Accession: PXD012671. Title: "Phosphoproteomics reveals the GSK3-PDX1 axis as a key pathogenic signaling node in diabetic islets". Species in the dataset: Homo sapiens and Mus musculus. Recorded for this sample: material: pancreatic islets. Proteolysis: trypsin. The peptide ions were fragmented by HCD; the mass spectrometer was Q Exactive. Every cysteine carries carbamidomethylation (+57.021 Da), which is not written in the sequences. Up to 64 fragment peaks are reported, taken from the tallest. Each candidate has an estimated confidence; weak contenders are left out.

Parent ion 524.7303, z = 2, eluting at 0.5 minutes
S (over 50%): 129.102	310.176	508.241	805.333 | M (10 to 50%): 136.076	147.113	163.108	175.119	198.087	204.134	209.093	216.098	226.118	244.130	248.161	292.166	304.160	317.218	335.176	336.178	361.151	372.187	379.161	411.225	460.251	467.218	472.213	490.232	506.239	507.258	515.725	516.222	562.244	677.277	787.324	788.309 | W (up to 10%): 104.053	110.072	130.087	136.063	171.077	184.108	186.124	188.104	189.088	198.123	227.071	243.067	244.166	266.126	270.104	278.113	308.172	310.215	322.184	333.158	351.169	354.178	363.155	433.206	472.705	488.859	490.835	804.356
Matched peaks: y1 at 175.119 | b2-H2O at 226.118 | b2 at 244.130 | y2 at 304.160 | b3-H2O at 354.178 | b3 at 372.187 | y3 at 433.206 | y7^2 at 467.218 | p-H2O^2 at 515.725 | p-NH3^2 at 516.222 | y4 at 562.244 | y5 at 677.277 | y6-H2O at 787.324 | y6-NH3 at 788.309 | y6 at 805.333
Candidate peptides:
#1 DKQDEEQ[+0.9840]R [99%]
Modified residues: deamidation on Q7
Elemental formula: C40H65N13O20
Calculated monoisotopic mass: 1047.4469 Da
Precursor mass error: -0.8 ppm
Cleavages seen: 7 of 7
Observed mass: 1047.446 Da
Order not shown by the fragments: none